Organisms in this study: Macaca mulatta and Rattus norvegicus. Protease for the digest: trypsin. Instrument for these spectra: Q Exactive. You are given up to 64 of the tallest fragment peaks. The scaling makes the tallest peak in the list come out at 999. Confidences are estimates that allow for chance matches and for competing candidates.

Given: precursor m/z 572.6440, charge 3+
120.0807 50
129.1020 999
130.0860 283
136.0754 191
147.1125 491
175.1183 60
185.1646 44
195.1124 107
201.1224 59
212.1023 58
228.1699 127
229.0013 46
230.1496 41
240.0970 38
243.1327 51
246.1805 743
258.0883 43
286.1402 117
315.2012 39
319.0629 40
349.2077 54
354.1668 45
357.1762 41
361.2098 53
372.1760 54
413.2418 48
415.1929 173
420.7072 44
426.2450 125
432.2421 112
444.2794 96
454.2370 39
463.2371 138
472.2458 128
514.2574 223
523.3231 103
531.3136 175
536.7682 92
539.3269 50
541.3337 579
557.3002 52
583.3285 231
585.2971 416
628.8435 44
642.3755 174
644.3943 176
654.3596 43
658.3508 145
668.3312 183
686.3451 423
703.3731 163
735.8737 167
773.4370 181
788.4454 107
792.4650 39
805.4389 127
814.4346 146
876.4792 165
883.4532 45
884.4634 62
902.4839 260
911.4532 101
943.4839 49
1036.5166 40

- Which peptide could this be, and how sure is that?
  REEVATKEELVADVK (0.99)

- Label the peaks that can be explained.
  129.1020 y1-H2O | 130.0860 y1-NH3 | 147.1125 y1 | 228.1699 y2-H2O | 230.1496 int(TK) | 243.1327 int(EL) | 246.1805 y2 | 286.1402 int(VAD) | 354.1668 int(EEL-H2O) | 361.2098 y3 | 372.1760 int(EEL) | 413.2418 int(ELVA) | 415.1929 b3 | 432.2421 y4 | 463.2371 b8-H2O²⁺ | 472.2458 b8²⁺ | 514.2574 b4 | 531.3136 y5 | 536.7682 b9²⁺ | 557.3002 a5 | 585.2971 b5 | 644.3943 y6 | 658.3508 a6 | 668.3312 b6-H2O | 686.3451 b6 | 735.8737 b13²⁺ | 773.4370 y7 | 814.4346 b7 | 884.4634 y8-H2O | 902.4839 y8 | 943.4839 b8
Likely also present: SKRPNPC[Carbamidomethyl]AYTPPSLK/3 at m/z 572.63, with 444.2794 y4 | 541.3337 y5 | 583.3285 b5 | 805.4389 y7 | 876.4792 y8 | 911.4532 b8 | 1036.5166 y9